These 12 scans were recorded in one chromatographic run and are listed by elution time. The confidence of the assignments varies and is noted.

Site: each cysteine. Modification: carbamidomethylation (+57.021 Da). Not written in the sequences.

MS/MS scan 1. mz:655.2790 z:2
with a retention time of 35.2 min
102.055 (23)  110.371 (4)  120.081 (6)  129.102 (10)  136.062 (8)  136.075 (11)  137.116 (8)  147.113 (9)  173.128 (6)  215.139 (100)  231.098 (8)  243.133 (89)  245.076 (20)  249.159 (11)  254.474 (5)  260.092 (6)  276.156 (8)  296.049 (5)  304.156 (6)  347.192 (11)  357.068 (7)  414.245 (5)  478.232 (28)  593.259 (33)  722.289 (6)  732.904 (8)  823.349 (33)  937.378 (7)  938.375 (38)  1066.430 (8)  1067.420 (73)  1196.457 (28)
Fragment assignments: 102.055: immonium E, 129.102: y(1)-H2O, 147.113: y(1), 215.139: a(2), 231.098: int TE, 243.133: b(2), 245.076: int ED, 276.156: y(2), 347.192: y(3), 478.232: y(4), 593.259: y(5), 823.349: y(7), 938.375: y(8), 1067.420: y(9), 1196.457: y(10)
Suggested sequence: IEEDTEN(deam)MAEK
Confidence in the match: 0.99
Formula: C52H84N12O25S
Calculated monoisotopic mass: 1308.5391 Da
Species: Homo sapiens
Order not fixed by the main ion series: T5-E6

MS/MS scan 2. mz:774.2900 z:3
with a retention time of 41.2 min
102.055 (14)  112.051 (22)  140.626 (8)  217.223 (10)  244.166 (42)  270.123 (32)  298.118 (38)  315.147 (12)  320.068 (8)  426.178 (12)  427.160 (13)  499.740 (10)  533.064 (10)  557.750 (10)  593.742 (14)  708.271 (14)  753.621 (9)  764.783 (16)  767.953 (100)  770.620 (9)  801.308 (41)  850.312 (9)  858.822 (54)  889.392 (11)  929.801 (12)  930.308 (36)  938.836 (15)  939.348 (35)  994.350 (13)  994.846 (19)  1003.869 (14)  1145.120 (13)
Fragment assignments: 102.055: immonium E, 244.166: y(2), 298.118: b(2)-NH3, 315.147: b(2), 426.178: b(3)-H2O, 427.160: b(3)-NH3, 593.742: y(10)++, 708.271: y(12)++, 767.953: parent-H2O+++, 801.308: y(14)++, 850.312: y(15)-NH3++, 858.822: y(15)++, 889.392: y(8), 929.801: b(15)-H2O++, 930.308: b(15)-H2O++ iso1, 938.836: y(16)++, 994.350: y(17)-H2O++, 994.846: y(17)-NH3++
Suggested sequence: QWECDGENDCHDQSDEAPK picked at isotope +1
Confidence in the match: 0.90
Formula: C91H130N28O40S2
Calculated monoisotopic mass: 2318.8441 Da
Species: Homo sapiens
Order not fixed by the main ion series: Q1-W2, G6-E7, N8-D9, C10-H11, D12-A17, P18-K19

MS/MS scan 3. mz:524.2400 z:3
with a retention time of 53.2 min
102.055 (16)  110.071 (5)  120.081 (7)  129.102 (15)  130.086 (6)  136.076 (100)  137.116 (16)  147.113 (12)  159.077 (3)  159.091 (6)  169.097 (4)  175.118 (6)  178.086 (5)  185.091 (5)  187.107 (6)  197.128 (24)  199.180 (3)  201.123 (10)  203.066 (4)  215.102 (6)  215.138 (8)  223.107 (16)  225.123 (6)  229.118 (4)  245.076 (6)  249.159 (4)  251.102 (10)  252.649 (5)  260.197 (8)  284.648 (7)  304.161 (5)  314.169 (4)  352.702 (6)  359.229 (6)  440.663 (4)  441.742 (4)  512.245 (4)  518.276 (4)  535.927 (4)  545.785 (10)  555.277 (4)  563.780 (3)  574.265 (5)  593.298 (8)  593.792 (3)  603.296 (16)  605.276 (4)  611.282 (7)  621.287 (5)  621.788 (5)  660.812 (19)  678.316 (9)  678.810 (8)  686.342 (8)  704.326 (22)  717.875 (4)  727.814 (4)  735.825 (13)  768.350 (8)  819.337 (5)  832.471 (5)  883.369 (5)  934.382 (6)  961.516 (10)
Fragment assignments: 102.055: immonium E, 129.102: y(1)-H2O, 130.086: y(1)-NH3, 136.076: immonium Y, 147.113: y(1), 203.066: int SD, 223.107: a(2), 245.076: int N(deam)E, 251.102: b(2), 260.197: y(2), 359.229: y(6)++, 545.785: y(9)++, 603.296: y(10)++, 660.812: y(11)++, 704.326: y(12)++, 832.471: y(7), 961.516: y(8)
Suggested sequence: YSDN(deam)EEDSKIELK
Confidence in the match: 0.99
Formula: C66H103N15O29
Calculated monoisotopic mass: 1569.7046 Da
Species: Homo sapiens
Order not fixed by the main ion series: S8-E11

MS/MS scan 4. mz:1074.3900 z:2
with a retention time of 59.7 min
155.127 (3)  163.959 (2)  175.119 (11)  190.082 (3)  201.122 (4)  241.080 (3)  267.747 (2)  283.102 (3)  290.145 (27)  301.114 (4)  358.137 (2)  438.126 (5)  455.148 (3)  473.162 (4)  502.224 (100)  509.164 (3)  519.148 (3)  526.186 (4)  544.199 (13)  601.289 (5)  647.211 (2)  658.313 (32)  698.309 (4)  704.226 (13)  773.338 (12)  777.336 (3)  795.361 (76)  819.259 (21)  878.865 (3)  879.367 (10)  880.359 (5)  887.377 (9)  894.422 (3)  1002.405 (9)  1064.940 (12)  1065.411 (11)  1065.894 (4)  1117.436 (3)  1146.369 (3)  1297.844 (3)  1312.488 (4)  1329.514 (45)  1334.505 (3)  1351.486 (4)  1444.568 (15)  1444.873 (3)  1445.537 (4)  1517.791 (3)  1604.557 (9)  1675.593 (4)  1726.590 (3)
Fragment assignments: 175.119: y(1), 283.102: b(3)-H2O, 290.145: y(2), 301.114: b(3), 358.137: b(4), 455.148: b(5)-H2O, 473.162: b(5), 502.224: y(4), 526.186: b(6)-H2O, 544.199: b(6), 601.289: y(5), 658.313: y(6), 704.226: b(7), 773.338: y(7), 819.259: b(8), 887.377: y(8), 1002.405: y(9), 1065.894: parent-NH3++, 1117.436: y(10), 1146.369: b(11), 1312.488: y(12)-NH3, 1329.514: y(12), 1444.568: y(13), 1604.557: y(14), 1675.593: y(15), 1726.590: b(17)-NH3
Suggested sequence: DGQGDACDPDDDNDGVPDDR
Confidence in the match: 0.99
Formula: C80H118N26O42S
Calculated monoisotopic mass: 2146.7618 Da
Species: Homo sapiens
Order not fixed by the main ion series: D1-Q3, P9-D10, P17-D18

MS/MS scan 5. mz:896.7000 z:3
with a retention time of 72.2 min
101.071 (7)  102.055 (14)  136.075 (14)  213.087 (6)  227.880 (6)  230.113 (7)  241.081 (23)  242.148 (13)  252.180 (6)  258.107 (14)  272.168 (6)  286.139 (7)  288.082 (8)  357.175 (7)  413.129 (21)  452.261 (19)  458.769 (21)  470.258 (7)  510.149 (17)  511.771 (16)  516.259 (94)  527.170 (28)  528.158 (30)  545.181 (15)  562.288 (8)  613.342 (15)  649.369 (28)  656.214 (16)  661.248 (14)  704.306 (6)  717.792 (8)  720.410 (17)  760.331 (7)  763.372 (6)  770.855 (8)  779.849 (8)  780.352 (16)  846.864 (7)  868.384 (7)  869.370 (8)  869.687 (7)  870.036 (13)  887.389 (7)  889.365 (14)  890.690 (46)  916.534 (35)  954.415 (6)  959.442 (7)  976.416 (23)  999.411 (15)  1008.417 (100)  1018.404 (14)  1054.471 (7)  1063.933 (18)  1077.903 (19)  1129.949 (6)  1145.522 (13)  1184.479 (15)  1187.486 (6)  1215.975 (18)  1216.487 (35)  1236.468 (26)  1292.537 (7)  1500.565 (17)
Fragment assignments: 101.071: a(1), 102.055: immonium E, 213.087: int DP, 230.113: a(2), 241.081: b(2)-NH3, 258.107: b(2), 272.168: y(2), 288.082: int GDD, 413.129: b(4)-NH3, 452.261: y(4)-CH4SO, 516.259: y(4), 527.170: b(5)-H2O, 528.158: b(5)-NH3, 545.181: b(5), 656.214: b(6)-NH3, 661.248: b(12)-H2O++, 717.792: b(13)-H2O++, 760.331: y(6), 889.365: y(7), 890.690: parent-H2O+++, 954.415: y(8)-CH4SO, 976.416: y(17)-CH4SO++, 999.411: y(17)-H2O++, 1008.417: y(17)++, 1018.404: y(8), 1063.933: y(18)-NH3++, 1077.903: b(19)-H2O++, 1129.949: y(19)++, 1187.486: y(20)++, 1215.975: y(21)++, 1216.487: y(21)++ iso1, 1236.468: y(10)
Suggested sequence: QEGDDQPSETDHLSMEEEDPM(ox)PR
Confidence in the match: 0.99
Formula: C106H162N30O48S2
Calculated monoisotopic mass: 2687.0599 Da
Species: Homo sapiens
Order not fixed by the main ion series: Q1-E2, P7-L13, S14-M15, E18-D19, P20-M21, P22-R23

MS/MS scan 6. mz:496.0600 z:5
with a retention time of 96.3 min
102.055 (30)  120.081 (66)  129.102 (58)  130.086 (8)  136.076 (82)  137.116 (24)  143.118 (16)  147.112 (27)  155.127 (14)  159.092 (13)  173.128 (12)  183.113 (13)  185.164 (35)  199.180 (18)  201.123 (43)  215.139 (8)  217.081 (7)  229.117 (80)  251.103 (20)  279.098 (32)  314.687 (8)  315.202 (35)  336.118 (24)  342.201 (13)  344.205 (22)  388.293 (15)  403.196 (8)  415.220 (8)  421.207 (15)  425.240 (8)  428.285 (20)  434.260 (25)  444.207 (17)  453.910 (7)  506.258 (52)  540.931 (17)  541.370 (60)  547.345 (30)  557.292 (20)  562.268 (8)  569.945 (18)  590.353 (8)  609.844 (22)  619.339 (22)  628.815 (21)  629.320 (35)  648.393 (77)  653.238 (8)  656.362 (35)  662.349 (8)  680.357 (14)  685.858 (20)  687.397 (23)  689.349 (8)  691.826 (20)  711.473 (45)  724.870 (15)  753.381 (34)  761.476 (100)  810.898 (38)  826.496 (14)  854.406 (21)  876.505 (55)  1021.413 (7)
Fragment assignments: 102.055: immonium E, 120.081: immonium F, 129.102: y(1)-H2O, 130.086: y(1)-NH3, 147.112: y(1), 185.164: a(2), 344.205: y(6)++, 388.293: y(3), 444.207: int KDEA, 506.258: b(10)-NH3++, 540.931: y(14)+++, 569.945: y(15)+++, 590.353: y(5), 609.844: y(10)++, 656.362: b(6), 687.397: y(6), 724.870: y(12)++, 753.381: y(13)++, 810.898: y(14)++, 854.406: y(15)++
Suggested sequence: VIKDEALSDGDDLRDFPSDLKK
Confidence in the match: 0.90
Formula: C107H174N28O39
Calculated monoisotopic mass: 2475.2493 Da
Species: Homo sapiens
Order not fixed by the main ion series: V1-A6, L13-F16, S18-D19, L20-K21

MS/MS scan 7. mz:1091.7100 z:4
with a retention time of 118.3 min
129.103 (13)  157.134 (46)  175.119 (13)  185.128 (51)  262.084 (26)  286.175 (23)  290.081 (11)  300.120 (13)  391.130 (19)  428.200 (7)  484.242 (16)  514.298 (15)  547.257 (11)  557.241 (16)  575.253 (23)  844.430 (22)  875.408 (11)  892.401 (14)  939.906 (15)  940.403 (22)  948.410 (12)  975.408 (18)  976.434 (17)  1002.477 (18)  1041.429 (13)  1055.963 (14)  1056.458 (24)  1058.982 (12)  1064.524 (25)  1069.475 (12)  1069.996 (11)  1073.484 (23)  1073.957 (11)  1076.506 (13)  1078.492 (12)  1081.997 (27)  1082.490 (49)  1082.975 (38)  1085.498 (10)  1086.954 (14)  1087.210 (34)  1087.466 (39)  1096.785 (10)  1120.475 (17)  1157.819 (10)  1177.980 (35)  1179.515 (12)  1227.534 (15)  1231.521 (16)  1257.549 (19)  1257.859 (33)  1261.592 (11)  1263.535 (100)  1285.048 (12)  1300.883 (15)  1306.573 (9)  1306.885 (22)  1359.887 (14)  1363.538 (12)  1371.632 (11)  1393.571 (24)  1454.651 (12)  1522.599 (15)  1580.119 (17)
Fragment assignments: 129.103: y(1)-H2O, 157.134: a(2), 185.128: b(2), 262.084: int TC, 286.175: b(3), 290.081: int CE, 391.130: int TCE, 428.200: b(4)-H2O, 484.242: y(8)++, 547.257: a(5), 557.241: b(5)-H2O, 575.253: b(5), 892.401: b(8), 940.403: y(16)++, 1055.963: y(18)++, 1056.458: y(18)++ iso1, 1064.524: y(9), 1076.506: b(10), 1086.954: parent-H2O++++, 1087.210: parent-NH3++++, 1087.466: parent-NH3++++ iso1, 1120.475: y(19)++, 1157.819: y(30)+++, 1177.980: y(20)++, 1227.534: y(21)++, 1263.535: y(33)+++, 1285.048: y(22)++, 1359.887: y(35)+++, 1393.571: y(36)+++, 1522.599: y(26)++, 1580.119: y(27)++
Suggested sequence: ALTCEPGYALKDGECEDVDECAMGTHTCQPGFLCQNTK picked at isotope +1
Confidence in the match: 0.85
Other candidates: other (0.15)
Formula: C178H276N50O66S6
Calculated monoisotopic mass: 4361.8102 Da
Species: Homo sapiens
Order not fixed by the main ion series: A1-L2, C4-E5, P6-Y8, A9-L10, G13-E16, C21-A22, M23-Q29, G31-K38

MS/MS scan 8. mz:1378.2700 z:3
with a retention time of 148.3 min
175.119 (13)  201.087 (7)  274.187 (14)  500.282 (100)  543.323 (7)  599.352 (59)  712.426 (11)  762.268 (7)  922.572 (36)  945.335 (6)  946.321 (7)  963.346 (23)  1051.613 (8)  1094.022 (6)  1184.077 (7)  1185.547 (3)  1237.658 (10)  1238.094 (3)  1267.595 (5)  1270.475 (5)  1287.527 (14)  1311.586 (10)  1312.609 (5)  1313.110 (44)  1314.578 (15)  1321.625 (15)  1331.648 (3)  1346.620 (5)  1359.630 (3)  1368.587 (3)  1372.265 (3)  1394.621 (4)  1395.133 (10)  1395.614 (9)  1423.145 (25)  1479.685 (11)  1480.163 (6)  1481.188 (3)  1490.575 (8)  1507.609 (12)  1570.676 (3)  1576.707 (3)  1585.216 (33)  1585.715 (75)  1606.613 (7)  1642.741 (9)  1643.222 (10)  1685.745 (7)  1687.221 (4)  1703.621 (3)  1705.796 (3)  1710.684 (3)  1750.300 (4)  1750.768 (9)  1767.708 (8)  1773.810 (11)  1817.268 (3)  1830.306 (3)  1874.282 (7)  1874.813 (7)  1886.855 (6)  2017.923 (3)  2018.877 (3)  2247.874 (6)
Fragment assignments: 175.119: y(1), 201.087: b(2), 274.187: y(2), 500.282: y(4), 599.352: y(5), 712.426: y(6), 762.268: b(7), 922.572: y(8), 945.335: b(9)-H2O, 946.321: b(9)-NH3, 963.346: b(9), 1051.613: y(9), 1287.527: b(12), 1313.110: y(22)++, 1372.265: parent-NH3+++, 1394.621: y(23)++, 1395.133: y(23)++ iso1, 1423.145: y(24)++, 1479.685: y(25)++, 1490.575: b(14)-NH3, 1507.609: b(14), 1576.707: y(27)-NH3++, 1585.216: y(27)++, 1585.715: y(27)++ iso1, 1685.745: y(29)++, 1710.684: b(30)++, 1750.300: y(30)++, 1773.810: y(15), 1830.306: y(31)++, 2017.923: y(17)
Suggested sequence: AEGQSCESNPNLGYPCNHVMLSCCEGEEPLIVPEVR picked at isotope +1
Confidence in the match: 0.90
Formula: C170H267N49O61S5
Calculated monoisotopic mass: 4130.7901 Da
Species: Homo sapiens
Order not fixed by the main ion series: A1-E2, G3-S5, S8-N9, P10-N11, P15-V19, M20-L21, S22-E27, P29-L30, P33-E34

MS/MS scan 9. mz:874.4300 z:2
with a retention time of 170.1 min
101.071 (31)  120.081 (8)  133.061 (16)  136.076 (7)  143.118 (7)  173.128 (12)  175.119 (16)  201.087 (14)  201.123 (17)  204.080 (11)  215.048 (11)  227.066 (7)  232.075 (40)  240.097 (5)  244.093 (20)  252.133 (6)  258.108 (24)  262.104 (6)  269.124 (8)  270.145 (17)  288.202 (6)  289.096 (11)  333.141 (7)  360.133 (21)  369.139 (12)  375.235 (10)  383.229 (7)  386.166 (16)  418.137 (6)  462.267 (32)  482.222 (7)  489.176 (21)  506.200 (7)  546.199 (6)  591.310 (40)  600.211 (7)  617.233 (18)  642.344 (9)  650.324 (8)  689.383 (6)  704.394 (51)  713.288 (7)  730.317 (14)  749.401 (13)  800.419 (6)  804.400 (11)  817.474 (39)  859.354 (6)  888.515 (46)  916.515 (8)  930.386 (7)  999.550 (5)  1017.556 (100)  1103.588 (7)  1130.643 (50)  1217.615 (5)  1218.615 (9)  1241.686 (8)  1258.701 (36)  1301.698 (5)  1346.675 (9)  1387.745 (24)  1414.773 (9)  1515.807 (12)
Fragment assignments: 101.071: immonium Q, 173.128: int SL-CO, 175.119: y(1), 201.087: int EA, 201.123: int SL, 204.080: a(2), 232.075: b(2), 240.097: int QE-H2O, 258.108: int QE, 288.202: y(2), 289.096: int CQ, 360.133: b(3), 375.235: y(3), 386.166: int QEQ, 418.137: int CQE, 462.267: y(4), 489.176: b(4), 546.199: int CQEQ, 591.310: y(5), 600.211: b(5)-NH3, 617.233: b(5), 704.394: y(6), 713.288: b(6)-NH3, 730.317: b(6), 749.401: y(13)-H2O++, 817.474: y(7), 859.354: b(7), 888.515: y(8), 999.550: y(9)-H2O, 1017.556: y(9), 1130.643: y(10), 1258.701: y(11), 1387.745: y(12), 1515.807: y(13)
Suggested sequence: ACQEQIEALLESSLR picked at isotope +1
Confidence in the match: 0.90
Formula: C72H123N21O27S
Calculated monoisotopic mass: 1745.8618 Da
Species: Homo sapiens
Order not fixed by the main ion series: A1-C2

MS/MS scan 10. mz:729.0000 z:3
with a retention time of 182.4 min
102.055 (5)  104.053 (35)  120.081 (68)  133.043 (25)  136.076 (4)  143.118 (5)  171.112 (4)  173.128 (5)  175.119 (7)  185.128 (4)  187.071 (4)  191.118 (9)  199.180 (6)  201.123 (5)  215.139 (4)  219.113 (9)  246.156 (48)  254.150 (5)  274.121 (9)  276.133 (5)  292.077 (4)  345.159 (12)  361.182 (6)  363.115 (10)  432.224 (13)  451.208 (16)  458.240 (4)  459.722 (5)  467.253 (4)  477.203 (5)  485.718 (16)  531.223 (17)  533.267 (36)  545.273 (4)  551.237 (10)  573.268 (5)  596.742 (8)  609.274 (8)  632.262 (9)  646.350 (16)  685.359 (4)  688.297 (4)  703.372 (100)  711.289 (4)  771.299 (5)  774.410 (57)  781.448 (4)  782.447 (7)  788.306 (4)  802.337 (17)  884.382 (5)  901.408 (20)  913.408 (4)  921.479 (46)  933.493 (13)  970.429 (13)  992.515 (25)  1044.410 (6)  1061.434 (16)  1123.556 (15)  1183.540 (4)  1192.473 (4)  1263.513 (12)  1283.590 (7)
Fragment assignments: 104.053: immonium M, 120.081: immonium F, 133.043: immonium C(cam), 143.118: int GL-CO, 171.112: int GL, 175.119: y(1), 185.128: int AL, 187.071: int AD, 191.118: int AF-CO, 215.139: int LT, 219.113: int AF, 246.156: y(2), 274.121: b(2), 276.133: int FAG, 292.077: int CM, 345.159: b(3), 361.182: y(3), 363.115: int CMA, 432.224: y(4), 458.240: b(4), 533.267: y(5), 545.273: a(5), 573.268: b(5), 646.350: y(6), 685.359: y(7)-H2O, 688.297: b(6), 703.372: y(7), 774.410: y(8), 802.337: b(7), 884.382: b(8)-NH3, 901.408: b(8), 921.479: y(9), 992.515: y(10), 1044.410: b(9)-NH3, 1061.434: b(9), 1123.556: y(11), 1192.473: b(10), 1263.513: b(11), 1283.590: y(12)
Suggested sequence: ICALDDNVCMAFAGLTADAR picked at isotope +1
Confidence in the match: 0.90
Formula: C90H146N26O31S3
Calculated monoisotopic mass: 2182.9809 Da
Species: Homo sapiens
Order not fixed by the main ion series: I1-C2

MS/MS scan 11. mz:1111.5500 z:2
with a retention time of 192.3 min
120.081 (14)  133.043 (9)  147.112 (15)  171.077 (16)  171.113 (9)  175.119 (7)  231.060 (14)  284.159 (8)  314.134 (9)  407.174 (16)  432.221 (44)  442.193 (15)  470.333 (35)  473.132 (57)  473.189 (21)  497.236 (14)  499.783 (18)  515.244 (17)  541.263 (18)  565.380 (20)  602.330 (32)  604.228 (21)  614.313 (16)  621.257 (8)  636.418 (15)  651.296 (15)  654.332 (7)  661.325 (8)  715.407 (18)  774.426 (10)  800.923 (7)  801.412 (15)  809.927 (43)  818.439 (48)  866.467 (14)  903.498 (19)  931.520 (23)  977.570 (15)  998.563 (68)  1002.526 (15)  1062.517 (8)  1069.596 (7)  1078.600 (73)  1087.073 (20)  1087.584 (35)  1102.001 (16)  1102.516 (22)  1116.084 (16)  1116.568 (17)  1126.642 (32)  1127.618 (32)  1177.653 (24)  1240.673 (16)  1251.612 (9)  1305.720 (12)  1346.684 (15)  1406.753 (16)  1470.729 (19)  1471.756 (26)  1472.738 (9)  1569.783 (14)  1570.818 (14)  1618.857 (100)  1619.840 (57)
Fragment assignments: 120.081: immonium F, 133.043: immonium C(cam), 147.112: y(1), 314.134: int PDT, 442.193: int PDTQ, 470.333: y(4), 473.132: b(4)-H2O, 541.263: int PDTQV, 604.228: b(5), 800.923: y(14)-H2O++, 801.412: y(7)-NH3, 809.927: y(14)++, 818.439: y(7), 866.467: y(15)++, 931.520: y(8), 1078.600: y(9), 1102.516: parent-H2O++, 1177.653: y(10), 1305.720: y(11), 1406.753: y(12), 1618.857: y(14)
Suggested sequence: EMN(deam)DLPDTQVFICTSPLLK
Confidence in the match: 0.75
Other candidates: EMNDLPDTQVFICTSPLLK picked at isotope +1 (0.10)
Species: Homo sapiens

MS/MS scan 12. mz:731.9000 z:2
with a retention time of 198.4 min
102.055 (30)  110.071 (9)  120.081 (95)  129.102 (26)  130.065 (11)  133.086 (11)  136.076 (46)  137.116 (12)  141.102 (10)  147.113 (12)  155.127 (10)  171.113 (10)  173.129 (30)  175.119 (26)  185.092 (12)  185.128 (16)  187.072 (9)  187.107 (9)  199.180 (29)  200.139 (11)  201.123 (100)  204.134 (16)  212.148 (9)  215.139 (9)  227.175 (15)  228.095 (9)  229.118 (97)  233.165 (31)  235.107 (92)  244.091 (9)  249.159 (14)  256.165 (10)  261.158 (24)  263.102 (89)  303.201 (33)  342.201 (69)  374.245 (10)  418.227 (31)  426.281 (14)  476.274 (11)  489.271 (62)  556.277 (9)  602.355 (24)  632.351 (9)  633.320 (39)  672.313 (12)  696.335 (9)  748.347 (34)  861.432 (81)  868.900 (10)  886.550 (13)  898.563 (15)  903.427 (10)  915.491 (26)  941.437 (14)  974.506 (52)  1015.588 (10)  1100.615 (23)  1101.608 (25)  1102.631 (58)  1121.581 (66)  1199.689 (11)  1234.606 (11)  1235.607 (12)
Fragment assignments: 120.081: immonium F, 129.102: y(1)-H2O, 147.113: y(1), 187.072: int AN(deam), 187.107: y(2)-NH3, 199.180: int II-CO, 201.123: a(2), 204.134: y(2), 227.175: int II, 229.118: b(2), 233.165: int IF-CO, 261.158: int IF, 303.201: y(3), 342.201: b(3), 374.245: int IIF, 418.227: y(4), 489.271: b(4), 602.355: b(5), 633.320: y(7), 748.347: y(8), 861.432: y(9), 974.506: b(9), 1121.581: y(11)
Suggested sequence: DIIFLLDGSAN(deam)VGK
Confidence in the match: 0.90
Formula: C66H107N15O22
Calculated monoisotopic mass: 1461.7715 Da
Species: Homo sapiens
Order not fixed by the main ion series: D1-I2, G8-S9

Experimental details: Species: Homo sapiens. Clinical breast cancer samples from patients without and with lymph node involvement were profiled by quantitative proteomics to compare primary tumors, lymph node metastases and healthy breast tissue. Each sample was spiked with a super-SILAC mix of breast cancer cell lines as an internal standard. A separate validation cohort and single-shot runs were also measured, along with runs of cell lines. Enzyme used for proteolysis: trypsin. Fragment ions were generated by HCD.